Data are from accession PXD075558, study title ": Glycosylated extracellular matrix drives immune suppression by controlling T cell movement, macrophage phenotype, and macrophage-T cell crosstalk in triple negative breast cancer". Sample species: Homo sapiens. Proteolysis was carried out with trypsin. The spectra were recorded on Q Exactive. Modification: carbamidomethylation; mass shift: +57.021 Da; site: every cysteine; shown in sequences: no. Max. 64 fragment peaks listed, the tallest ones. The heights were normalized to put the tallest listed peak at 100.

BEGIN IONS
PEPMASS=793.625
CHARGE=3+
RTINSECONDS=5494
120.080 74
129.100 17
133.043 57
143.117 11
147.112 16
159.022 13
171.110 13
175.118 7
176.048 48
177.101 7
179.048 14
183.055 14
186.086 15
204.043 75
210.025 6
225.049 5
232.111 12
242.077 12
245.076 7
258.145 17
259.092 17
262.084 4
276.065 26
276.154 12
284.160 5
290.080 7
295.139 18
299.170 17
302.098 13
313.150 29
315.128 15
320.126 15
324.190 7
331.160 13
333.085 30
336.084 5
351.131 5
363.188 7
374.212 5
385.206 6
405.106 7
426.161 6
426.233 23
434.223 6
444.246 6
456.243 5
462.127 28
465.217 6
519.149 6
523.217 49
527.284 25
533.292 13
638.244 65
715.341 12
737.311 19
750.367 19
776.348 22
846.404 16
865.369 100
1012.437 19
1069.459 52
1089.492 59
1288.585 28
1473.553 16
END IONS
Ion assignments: 120.080 = F immonium, 133.043 = C(cam) immonium, 147.112 = y1, 176.048 = a1, 186.086 = int GQ, 204.043 = b1, 245.076 = int DE, 258.145 = y2-18, 259.092 = int EE, 276.065 = int CD, 276.154 = y2, 302.098 = int DEG, 315.128 = int EGQ, 333.085 = b2, 363.188 = y3, 405.106 = int CDE, 462.127 = b3, 519.149 = b4, 523.217 = y4, 638.244 = y5, 737.311 = y6, 865.369 = y8, 1012.437 = y9, 1069.459 = y10, 1473.553 = y13
Peptide candidates:
- (carb)-CEEGQCVCDEGFAGVDCSEK (90%)
Mods: carbamylation on the N-terminus; Order taken from the database: Q5-V7, C8-E10, A13-G14